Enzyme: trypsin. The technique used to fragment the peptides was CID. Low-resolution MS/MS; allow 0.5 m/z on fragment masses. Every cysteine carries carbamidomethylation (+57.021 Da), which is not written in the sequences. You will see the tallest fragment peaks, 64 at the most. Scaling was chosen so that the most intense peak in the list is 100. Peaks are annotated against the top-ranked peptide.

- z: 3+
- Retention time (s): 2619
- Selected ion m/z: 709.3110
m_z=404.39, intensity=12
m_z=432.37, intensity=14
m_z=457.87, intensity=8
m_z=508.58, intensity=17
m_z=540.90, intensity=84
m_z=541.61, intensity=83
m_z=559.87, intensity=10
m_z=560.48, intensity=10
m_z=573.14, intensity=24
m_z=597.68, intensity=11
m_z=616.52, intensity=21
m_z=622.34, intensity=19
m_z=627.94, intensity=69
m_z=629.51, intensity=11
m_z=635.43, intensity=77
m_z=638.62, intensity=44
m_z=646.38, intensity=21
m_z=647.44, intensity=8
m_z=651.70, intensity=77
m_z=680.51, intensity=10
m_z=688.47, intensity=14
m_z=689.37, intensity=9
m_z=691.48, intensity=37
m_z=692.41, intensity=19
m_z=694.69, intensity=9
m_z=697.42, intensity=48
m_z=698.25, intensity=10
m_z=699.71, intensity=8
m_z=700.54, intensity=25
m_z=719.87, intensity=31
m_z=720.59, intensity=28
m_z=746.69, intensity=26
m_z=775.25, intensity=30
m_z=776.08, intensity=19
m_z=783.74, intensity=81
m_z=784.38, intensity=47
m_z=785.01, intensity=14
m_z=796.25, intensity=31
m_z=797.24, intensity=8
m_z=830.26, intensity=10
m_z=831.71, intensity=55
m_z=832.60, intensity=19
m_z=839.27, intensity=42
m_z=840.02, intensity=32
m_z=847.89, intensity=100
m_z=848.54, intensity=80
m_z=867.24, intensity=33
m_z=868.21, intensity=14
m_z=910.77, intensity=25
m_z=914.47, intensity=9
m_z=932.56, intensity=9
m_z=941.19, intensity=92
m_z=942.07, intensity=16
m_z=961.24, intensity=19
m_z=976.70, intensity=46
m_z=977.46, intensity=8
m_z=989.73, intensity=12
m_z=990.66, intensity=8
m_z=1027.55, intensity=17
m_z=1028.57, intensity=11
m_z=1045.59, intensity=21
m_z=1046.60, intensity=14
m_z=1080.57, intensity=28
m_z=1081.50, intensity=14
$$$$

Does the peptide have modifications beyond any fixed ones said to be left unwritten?
Nope.

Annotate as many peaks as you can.
404.39 (y4); 646.38 (y7); 914.47 (y9); 457.87 (y9^2+); 508.58 (y10^2+); 573.14 (y11^2+); 638.62 (y12^2+); 719.87 (y13^2+); 783.74 (y14^2+); 847.89 (y15^2+); 941.19 (y16^2+); 627.94 (y16^3+); 680.51 (y18^3+); 432.37 (b4); 688.47 (b6); 976.70 (y17^2+ or b18^2+); 647.44 (y7 isotope)

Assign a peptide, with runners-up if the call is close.
SSAWQQYMETMHGNAAASR
Confidence in the match: secure